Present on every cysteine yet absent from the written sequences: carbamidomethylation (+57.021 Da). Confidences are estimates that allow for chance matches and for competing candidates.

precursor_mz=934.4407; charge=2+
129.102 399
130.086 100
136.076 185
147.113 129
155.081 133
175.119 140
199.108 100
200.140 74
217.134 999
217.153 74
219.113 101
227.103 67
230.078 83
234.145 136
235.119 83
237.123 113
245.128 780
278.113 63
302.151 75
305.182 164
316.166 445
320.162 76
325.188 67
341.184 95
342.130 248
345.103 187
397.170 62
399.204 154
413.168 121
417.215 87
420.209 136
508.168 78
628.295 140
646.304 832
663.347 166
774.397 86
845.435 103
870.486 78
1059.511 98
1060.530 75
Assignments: 147.113 y1 +K | 234.145 y2 +S | 305.182 y3 +A | 420.209 y4 +D | 646.304 y6 +PE | 774.397 y7 +K | 845.435 y8 +A | 245.128 b2 +PF | 316.166 b3 +A | 417.215 b4 +T | 129.102 y1-18 | 130.086 y1-17 | 628.295 y6-18 | 399.204 b4-18 | 217.134 a2 | 199.108 int PE-28 | 200.140 int AK | 219.113 int FA | 227.103 int PE | 230.078 int ND | 278.113 int YN | 302.151 int FAT-18 | 320.162 int FAT | 342.130 int PED | 345.103 int NDD | 413.168 int PEDA | 508.168 int YNDD | 136.076 immonium Y
Sequence: PFATYNDDVAKPEDASK
Confidence in the match: almost certain, 99%
Formula: C82H122N20O30; Calculated monoisotopic mass: 1866.8636 Da; Mass error: +1.8 ppm; Share of listed intensity explained: 84%; Protein match: Uncharacterized protein (CHLRE_08g367550v5, A0A2K3DGZ5); Protein positions: 56-72; Organism: Chlamydomonas reinhardtii; Neutral mass: 1866.867 Da; Specificity: one end was not made by the enzyme; Order not fixed by the main ion series: P1-F2, Y5-V9, P12-E13

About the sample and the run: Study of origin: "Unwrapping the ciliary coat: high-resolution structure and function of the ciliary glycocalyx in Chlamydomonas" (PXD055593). This sample is of Chlamydomonas reinhardtii origin. Recorded for this sample: strain: M32; genotype: wild type; material: isolated cilia. Digest: trypsin. Fragmentation was carried out by HCD, with Q Exactive HF as the instrument.